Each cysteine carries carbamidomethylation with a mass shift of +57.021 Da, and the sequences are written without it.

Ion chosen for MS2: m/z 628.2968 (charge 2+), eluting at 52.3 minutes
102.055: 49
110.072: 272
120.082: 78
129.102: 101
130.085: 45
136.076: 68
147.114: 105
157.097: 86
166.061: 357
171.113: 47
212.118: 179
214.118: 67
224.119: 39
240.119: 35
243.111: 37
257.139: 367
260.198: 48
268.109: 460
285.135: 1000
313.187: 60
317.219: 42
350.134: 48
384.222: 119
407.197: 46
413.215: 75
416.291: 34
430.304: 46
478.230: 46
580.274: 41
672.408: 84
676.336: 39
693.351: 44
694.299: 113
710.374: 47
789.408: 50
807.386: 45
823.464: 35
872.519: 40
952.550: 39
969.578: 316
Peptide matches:
- VGEYISEAMEK (0.90)
Modifications: none; Molecular formula: C54H86N12O20S; Calculated mass: 1254.5802 Da; Matched intensity: 15%; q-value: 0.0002; From protein: Chaperonin GroEL (groEL, P0A335); Residues: 156-166; Species: Streptococcus pneumoniae; Observed mass: 1254.579 Da; Residues whose order the peaks leave open: V1-G2, E3-Y4, S6-E7, M9-E10
Peak identities:
| m/z | ion |
|---|---|
| 147.114 | y1 |
| 407.197 | y3 |
| 478.230 | y4 |
| 694.299 | y6 |
| 807.386 | y7 |
| 157.097 | b2 |
| 130.085 | y1-NH3 |
| 129.102 | a2 |
| 102.055 | E immonium |
| 136.076 | Y immonium |

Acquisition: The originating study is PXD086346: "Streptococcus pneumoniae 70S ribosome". Material from Streptococcus pneumoniae TIGR4 was analysed. Purified 70S ribosomes were lysed in LDS buffer with nuclease. 20 µg of protein was run partway into a 10% Bis-Tris gel and Coomassie stained. Each lane was cut into three slices and digested with trypsin. LC-MS/MS on a Q Exactive HF. Recorded for this sample: strain: TIGR4; material: purified 70S ribosome; extract: in-gel trypsin digest, three gel slices. Digested with trypsin. Mass spectrometer used: Q Exactive HF.